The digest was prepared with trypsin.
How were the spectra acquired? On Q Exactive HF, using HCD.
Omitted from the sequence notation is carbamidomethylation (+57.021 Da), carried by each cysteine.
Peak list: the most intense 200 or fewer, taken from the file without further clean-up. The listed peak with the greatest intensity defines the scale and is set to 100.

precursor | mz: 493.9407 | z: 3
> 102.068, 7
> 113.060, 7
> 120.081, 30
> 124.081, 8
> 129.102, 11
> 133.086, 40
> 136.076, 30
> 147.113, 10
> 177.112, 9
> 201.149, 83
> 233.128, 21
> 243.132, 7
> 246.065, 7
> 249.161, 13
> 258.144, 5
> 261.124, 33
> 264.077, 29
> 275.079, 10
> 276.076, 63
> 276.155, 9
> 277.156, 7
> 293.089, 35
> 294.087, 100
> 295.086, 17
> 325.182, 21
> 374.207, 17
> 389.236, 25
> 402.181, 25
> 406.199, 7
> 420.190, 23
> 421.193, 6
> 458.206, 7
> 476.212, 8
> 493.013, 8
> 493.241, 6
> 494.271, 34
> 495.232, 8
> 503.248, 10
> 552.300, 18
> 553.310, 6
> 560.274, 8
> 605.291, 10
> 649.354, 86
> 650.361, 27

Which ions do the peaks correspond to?
147.113 (y1 +K), 276.155 (y2 +E), 389.236 (y3 +L), 552.300 (y4 +Y), 649.354 (y5 +P), 325.182 (y5^2), 406.199 (b3 +YLE), 605.291 (b6 +AAG), 129.102 (y1-H2O), 258.144 (y2-H2O), 249.161 (a2), 374.207 (internal LPY), 503.248 (internal PYLE), 136.076 (immonium Y), 650.361 (y5+i)

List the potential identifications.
{"YLEAAGLLPYLEK": "99%"}